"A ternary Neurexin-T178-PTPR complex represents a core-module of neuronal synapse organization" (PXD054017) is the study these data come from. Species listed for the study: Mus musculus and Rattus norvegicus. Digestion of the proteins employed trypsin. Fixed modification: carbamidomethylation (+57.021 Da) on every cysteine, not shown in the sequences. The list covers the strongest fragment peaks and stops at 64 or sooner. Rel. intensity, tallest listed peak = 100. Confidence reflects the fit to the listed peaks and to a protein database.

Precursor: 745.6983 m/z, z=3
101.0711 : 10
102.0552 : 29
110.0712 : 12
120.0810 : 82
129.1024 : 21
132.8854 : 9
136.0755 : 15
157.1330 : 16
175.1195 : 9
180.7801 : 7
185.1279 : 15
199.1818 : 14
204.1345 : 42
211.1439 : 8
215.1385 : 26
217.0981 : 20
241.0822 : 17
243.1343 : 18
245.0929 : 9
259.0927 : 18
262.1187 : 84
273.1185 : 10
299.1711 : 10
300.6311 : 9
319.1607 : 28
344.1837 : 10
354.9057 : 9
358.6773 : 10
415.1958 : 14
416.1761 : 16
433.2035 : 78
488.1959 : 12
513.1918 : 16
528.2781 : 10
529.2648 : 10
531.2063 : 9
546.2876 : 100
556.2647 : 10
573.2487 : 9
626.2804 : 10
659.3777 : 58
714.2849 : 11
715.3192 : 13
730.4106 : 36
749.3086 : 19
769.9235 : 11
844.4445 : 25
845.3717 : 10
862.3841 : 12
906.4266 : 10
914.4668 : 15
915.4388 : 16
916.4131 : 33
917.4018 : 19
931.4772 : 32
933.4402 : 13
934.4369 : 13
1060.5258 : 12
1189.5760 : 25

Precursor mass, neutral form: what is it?
Neutral mass: 2234.073 Da; formula: (m/z − 1.00728) × 3.

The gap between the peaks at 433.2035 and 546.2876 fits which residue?
A residue mass of 113.0841, that of leucine or isoleucine (L/I), matches the observed gap of 113.0841.

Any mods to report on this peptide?
No, nothing to report.

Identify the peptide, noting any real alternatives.
FNVGTDDIAIEESNAIINDGK (near certain)

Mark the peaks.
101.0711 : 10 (unknown)
102.0552 : 29 (imm E)
110.0712 : 12 (unknown)
120.0810 : 82 (imm F)
129.1024 : 21 (y1-H2O)
132.8854 : 9 (unknown)
136.0755 : 15 (unknown)
157.1330 : 16 (int IA-CO)
175.1195 : 9 (unknown)
180.7801 : 7 (unknown)
185.1279 : 15 (int IA)
199.1818 : 14 (unknown)
204.1345 : 42 (y2)
211.1439 : 8 (unknown)
215.1385 : 26 (int IE-CO)
217.0981 : 20 (unknown)
241.0822 : 17 (int EE-H2O)
243.1343 : 18 (int IE)
245.0929 : 9 (b2-NH3)
259.0927 : 18 (int EE)
262.1187 : 84 (b2)
273.1185 : 10 (int SNA)
299.1711 : 10 (int NAI)
300.6311 : 9 (unknown)
319.1607 : 28 (y3)
344.1837 : 10 (unknown)
354.9057 : 9 (unknown)
358.6773 : 10 (unknown)
415.1958 : 14 (y4-H2O)
416.1761 : 16 (y4-NH3)
433.2035 : 78 (y4)
488.1959 : 12 (unknown)
513.1918 : 16 (unknown)
528.2781 : 10 (y5-H2O)
529.2648 : 10 (y5-NH3)
531.2063 : 9 (unknown)
546.2876 : 100 (y5)
556.2647 : 10 (unknown)
573.2487 : 9 (unknown)
626.2804 : 10 (unknown)
659.3777 : 58 (y6)
714.2849 : 11 (unknown)
715.3192 : 13 (unknown)
730.4106 : 36 (y7)
749.3086 : 19 (b7)
769.9235 : 11 (unknown)
844.4445 : 25 (y8)
845.3717 : 10 (b8-NH3)
862.3841 : 12 (b8)
906.4266 : 10 (unknown)
914.4668 : 15 (y9-NH3)
915.4388 : 16 (unknown)
916.4131 : 33 (b9-NH3)
917.4018 : 19 (unknown)
931.4772 : 32 (y9)
933.4402 : 13 (b9)
934.4369 : 13 (b9 iso1)
1060.5258 : 12 (y10)
1189.5760 : 25 (y11)

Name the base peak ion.
For m/z 546.2876, the assignment is y5: the last 5 residues (INDGK), charge 1+.